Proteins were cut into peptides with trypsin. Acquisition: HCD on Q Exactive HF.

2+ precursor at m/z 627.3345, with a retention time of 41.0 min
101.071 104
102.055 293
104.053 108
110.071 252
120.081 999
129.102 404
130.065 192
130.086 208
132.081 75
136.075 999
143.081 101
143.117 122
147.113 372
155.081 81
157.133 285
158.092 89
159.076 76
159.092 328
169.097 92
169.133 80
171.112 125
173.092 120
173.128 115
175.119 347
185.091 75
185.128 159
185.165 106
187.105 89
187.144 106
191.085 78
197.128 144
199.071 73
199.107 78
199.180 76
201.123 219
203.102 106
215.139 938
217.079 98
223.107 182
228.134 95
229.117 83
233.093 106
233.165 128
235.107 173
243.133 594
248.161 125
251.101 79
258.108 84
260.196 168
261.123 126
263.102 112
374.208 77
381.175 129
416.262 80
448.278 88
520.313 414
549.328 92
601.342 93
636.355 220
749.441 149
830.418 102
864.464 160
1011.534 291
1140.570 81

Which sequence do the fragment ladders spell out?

The precursor, m/z 627.3345 with charge state 2+, has neutral mass 1252.654 Da.

y series, C-terminal residue first, counted from water plus a proton (19.018):
y1 147.113: +128.095 = K
y2 248.161: +101.048 = T
y4 448.278: +200.117 = a gap (could be L/I + S, or T + V, in either order)
y5 549.328: +101.050 = T
y6 636.355: +87.027 = S
y7 749.441: +113.086 = L/I
y8 864.464: +115.023 = D
y9 1011.534: +147.070 = F
y10 1140.570: +129.036 = E
Last y -> MH+ (whole peptide): 113.09 = L/I

These singly charged ions give only part of the sequence: LEFDLST<gap 200.117>TK. L stands for leucine or isoleucine, which have the same mass.

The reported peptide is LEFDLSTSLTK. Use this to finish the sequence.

- SL: calculated 200.116, observed 200.117
The peptide's calculated mass is 1252.655 Da.

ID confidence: high
Annotated peaks: y1 (147.113), y2 (248.161), y4 (448.278), y5 (549.328), y6 (636.355), y7 (749.441), y8 (864.464), y9 (1011.534), y10 (1140.570), b2 (243.133), y1-H2O (129.102), y1-NH3 (130.086), a2 (215.139), imm(E) (102.055), imm(F) (120.081)